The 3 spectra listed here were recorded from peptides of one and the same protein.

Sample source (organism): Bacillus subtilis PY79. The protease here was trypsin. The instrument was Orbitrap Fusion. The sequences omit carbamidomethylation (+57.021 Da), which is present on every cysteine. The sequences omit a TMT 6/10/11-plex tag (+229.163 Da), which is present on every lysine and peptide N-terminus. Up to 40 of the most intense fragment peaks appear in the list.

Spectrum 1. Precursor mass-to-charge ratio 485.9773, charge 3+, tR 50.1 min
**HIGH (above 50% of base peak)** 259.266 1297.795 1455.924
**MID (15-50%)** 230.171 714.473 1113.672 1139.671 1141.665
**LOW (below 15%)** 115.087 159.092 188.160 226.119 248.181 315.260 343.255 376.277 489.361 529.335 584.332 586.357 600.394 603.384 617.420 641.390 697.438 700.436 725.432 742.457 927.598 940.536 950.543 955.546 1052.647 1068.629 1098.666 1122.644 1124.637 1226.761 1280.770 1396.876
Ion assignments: 376.277 y1, 489.361 y2, 617.420 y3, 714.473 y4, 927.598 y6, 1113.672 y7, 343.255 b1, 529.335 b2, 586.357 b3, 742.457 b4, 600.394 y3-NH3, 725.432 b4-NH3, 950.543 b6-NH3, 315.260 a1, 1455.924 parent, 159.092 immonium W, 230.171 intact tag
Suggested sequence: IWGRPQIK [0.99]

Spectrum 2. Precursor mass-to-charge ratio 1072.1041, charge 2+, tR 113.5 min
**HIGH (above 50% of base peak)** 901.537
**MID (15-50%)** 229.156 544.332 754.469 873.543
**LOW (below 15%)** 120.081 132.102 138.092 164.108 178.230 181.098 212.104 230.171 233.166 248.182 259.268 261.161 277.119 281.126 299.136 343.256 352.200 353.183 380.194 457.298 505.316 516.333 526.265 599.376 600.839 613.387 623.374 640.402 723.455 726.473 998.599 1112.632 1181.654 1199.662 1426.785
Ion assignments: 132.102 y1, 229.156 y2, 343.256 b1, 457.298 b2, 544.332 b3, 754.469 b5, 901.537 b6, 998.599 b7, 1112.632 b8, 1199.662 b9, 1426.785 b12, 623.374 b4-H2O, 1181.654 b9-H2O, 516.333 a3, 726.473 a5, 873.543 a6, 212.104 int PN, 233.166 int LF-CO, 261.161 int LF, 277.119 int FE, 281.126 int NSP-H2O, 299.136 int NSP, 526.265 int PNSVAG, 120.081 immonium F, 230.171 intact tag
Suggested sequence: LNSPLFPNSVAGVIFEPL [0.99]

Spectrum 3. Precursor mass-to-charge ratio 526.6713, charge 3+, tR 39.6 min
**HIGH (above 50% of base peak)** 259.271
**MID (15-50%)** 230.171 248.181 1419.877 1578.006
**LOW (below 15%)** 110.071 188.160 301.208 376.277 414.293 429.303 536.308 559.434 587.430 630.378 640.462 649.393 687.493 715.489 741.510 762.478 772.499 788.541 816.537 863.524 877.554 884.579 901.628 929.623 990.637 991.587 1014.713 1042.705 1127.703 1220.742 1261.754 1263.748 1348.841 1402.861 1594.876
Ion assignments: 376.277 y1, 536.308 y2, 649.393 y3, 762.478 y4, 863.524 y5, 991.587 y6, 587.430 b1, 715.489 b2, 816.537 b3, 929.623 b4, 1042.705 b5, 559.434 a1, 687.493 a2, 788.541 a3, 901.628 a4, 1014.713 a5, 1578.006 parent, 230.171 intact tag
Suggested sequence: KQTLICK [0.99]

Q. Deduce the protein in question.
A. Spore cortex-lytic enzyme (sleB, P50739).

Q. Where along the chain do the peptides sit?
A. KQTLICK (94-100), LNSPLFPNSVAGVIFEPL (223-240), IWGRPQIK (289-296).

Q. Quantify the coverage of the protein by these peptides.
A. They cover 11% of the protein, 33 of its 305 residues.